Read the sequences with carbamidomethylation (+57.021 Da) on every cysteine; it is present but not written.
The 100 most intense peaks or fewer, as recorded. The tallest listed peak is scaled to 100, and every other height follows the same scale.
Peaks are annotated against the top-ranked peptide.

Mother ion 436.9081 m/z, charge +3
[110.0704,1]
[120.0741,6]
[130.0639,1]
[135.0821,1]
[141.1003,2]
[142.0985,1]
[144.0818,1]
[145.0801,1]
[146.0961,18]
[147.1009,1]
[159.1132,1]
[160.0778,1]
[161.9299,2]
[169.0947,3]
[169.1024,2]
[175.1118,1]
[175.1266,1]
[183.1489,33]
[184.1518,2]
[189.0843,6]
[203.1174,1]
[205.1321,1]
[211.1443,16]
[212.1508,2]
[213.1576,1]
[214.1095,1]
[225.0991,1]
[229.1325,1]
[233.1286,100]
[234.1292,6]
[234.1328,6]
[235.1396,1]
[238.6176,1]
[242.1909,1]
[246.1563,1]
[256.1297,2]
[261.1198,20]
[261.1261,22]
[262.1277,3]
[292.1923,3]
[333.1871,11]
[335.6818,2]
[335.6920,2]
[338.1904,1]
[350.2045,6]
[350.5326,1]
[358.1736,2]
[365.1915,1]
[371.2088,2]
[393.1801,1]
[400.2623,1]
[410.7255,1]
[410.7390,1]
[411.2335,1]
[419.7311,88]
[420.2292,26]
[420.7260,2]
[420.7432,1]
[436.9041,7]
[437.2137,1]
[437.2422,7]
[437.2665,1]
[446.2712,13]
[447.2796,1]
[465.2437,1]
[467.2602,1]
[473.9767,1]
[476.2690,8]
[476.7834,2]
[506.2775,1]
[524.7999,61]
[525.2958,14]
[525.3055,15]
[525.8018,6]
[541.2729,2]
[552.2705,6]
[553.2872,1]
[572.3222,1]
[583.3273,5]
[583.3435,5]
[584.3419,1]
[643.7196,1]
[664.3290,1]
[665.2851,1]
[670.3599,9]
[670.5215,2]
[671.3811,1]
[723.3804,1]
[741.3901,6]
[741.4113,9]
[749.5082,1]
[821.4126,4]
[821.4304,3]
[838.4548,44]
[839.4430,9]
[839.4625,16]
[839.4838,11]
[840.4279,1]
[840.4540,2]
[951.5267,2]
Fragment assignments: 175.1118 = y1 +R | 246.1563 = y2 +A | 333.1871 = y3 +S | 446.2712 = y4 +L | 583.3273 = y5 +H | 670.3599 = y6 +S | 335.6818 = y6^2 | 741.3901 = y7 +A | 371.2088 = y7^2 | 838.4548 = y8 +P | 419.7311 = y8^2 | 951.5267 = y9 +L | 476.2690 = y9^2 | 524.7999 = y10^2 +P | 350.2045 = y10^3 | 261.1261 = b2 +[Delta:H(2)C(2)]-SF | 358.1736 = b3 +P | 229.1325 = y2-17 | 723.3804 = y7-18 | 821.4304 = y8-17 | 410.7255 = y8-18^2 | 467.2602 = y9-18^2 | 233.1286 = a2 | 436.9041 = prec^3 | 141.1003 = int. PA-28 | 169.0947 = int. PA | 183.1489 = int. PL-28 | 211.1443 = int. PL | 225.0991 = int. SH | 256.1297 = int. PAS | 393.1801 = int. PASH | 506.2775 = int. PASHL | 110.0704 = immonium H | 184.1518 = int. PL-28 13C | 212.1508 = int. PL 13C | 213.1576 = int. PL 13C2 | 234.1292 = a2 13C | 234.1328 = a2 13C | 235.1396 = a2 13C2 | 262.1277 = b2 13C | 350.5326 = y10^3 13C | 411.2335 = y8-18^2 13C | 420.2292 = y8^2 13C | 420.7260 = y8^2 13C2 | 437.2422 = prec^3 13C | 447.2796 = y4 13C | 525.2958 = y10^2 13C | 525.3055 = y10^2 13C | 525.8018 = y10^2 13C2 | 839.4625 = y8 13C | 840.4540 = y8 13C2
Putative IDs:
1. [Delta:H(2)C(2)]-SFPLPASHLSAR - 0.75
Neutral mass: 1307.702 Da

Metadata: The sample derives from Vitis vinifera. Sample details: material: leaf apoplastic fluid; extract: apoplastic proteins, methanol/ammonium acetate precipitated, in-gel trypsin digest. The peptides result from digestion with trypsin. Acquisition instrument: TripleTOF 6600.